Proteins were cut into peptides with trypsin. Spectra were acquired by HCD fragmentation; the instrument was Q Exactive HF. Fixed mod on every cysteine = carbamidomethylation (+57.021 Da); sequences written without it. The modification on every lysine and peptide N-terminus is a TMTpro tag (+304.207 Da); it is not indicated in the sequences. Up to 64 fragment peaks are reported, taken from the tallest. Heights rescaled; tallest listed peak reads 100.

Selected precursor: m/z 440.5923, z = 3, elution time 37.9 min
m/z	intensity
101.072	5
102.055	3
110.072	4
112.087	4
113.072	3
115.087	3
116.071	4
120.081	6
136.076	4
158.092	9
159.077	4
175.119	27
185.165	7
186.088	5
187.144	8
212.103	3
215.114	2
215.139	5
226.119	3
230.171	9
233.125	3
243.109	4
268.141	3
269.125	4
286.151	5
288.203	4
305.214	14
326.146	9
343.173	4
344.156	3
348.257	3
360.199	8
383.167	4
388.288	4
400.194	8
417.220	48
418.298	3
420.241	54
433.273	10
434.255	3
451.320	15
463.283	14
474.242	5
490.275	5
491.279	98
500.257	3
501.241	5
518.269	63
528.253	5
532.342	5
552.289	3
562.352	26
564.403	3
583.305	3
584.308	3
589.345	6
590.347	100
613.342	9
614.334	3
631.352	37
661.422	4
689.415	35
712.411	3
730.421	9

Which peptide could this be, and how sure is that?
DAVVLTGGQR, 99%

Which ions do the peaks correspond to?
590.347,b3
491.279,b2
518.269,y5
420.241,b1
417.220,y4
631.352,y6
689.415,b4
175.119,y1
562.352,a3
305.214,intact tag
463.283,a2
730.421,y7
613.342,y6-H2O
158.092,y1-NH3
400.194,y4-NH3
187.144,internal-LT-CO
360.199,y3
101.072,Imm-Q
501.241,y5-NH3
186.088,internal-GQ
215.139,internal-LT
286.151,y2-NH3
343.173,y3-NH3
112.087,Imm-R-NH3
661.422,a4
159.077,internal-TG
243.109,internal-GGQ
712.411,y7-H2O
500.257,y5-H2O
344.156,internal-TGGQ